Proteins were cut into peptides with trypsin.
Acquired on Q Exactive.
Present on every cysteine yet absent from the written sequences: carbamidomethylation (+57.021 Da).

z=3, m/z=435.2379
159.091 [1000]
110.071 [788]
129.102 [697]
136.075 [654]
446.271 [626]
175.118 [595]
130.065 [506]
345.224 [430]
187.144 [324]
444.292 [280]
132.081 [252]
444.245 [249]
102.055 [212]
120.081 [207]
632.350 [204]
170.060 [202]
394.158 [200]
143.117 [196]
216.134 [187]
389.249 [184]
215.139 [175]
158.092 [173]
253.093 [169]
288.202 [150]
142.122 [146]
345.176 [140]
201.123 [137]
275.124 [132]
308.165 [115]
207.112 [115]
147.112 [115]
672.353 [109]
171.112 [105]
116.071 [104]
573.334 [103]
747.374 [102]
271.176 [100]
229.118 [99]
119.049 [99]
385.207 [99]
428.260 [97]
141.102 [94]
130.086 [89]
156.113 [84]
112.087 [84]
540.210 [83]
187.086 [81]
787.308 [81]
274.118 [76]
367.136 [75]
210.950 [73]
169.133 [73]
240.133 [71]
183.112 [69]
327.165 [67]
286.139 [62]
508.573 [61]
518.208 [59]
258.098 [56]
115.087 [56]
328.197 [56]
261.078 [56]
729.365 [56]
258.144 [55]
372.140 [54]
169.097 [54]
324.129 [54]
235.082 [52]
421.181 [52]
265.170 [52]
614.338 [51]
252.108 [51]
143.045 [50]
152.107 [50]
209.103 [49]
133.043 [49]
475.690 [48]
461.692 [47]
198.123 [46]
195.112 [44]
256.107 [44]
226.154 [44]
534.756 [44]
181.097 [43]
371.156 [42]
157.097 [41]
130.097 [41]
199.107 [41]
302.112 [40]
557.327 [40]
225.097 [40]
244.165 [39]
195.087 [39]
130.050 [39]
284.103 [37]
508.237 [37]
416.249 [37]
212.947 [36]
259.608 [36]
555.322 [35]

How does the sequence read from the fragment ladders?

Charge 3+ and m/z 435.2379 put the neutral mass of the precursor at 1302.692 Da.

y ions, from the C-terminus, starting at water plus a proton (19.018):
y1 175.118: +156.100 = R
y2 288.202: +113.084 = L/I
y3 389.249: +101.047 = T
y4 446.271: +57.022 = G
y5 632.350: +186.079 = W
y6 747.374: +115.024 = D
Mass difference, last y ion to MH+: 556.33 = an open gap

b ladder, starting at 1.007 for a proton, read from the N-terminus:
b2 216.134: +215.127 = a gap (could be K + S, in either order)
b3 345.176: +129.042 = E
b4 444.245: +99.069 = V
b5 557.327: +113.082 = L/I
b6 672.353: +115.026 = D

That gives [215.127 Da]EVLDWGTLR; these steps do not settle the rest. L is written for L/I.

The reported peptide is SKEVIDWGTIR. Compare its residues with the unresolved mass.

215.127: SK, 215.127 by calculation
Calculated mass 1302.693 Da; observed 1302.692 Da.

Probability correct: 99%
Matched peaks: 175.118 = y1; 288.202 = y2; 389.249 = y3; 446.271 = y4; 632.350 = y5; 747.374 = y6; 216.134 = b2; 345.176 = b3; 444.245 = b4; 557.327 = b5; 672.353 = b6; 158.092 = y1-NH3; 271.176 = y2-NH3; 428.260 = y4-H2O; 614.338 = y5-H2O; 308.165 = y5-NH3++; 729.365 = y6-H2O; 198.123 = b2-H2O; 199.107 = b2-NH3; 327.165 = b3-H2O; 416.249 = a4; 102.055 = E immonium; 112.087 = R-NH3 immonium; 159.091 = W immonium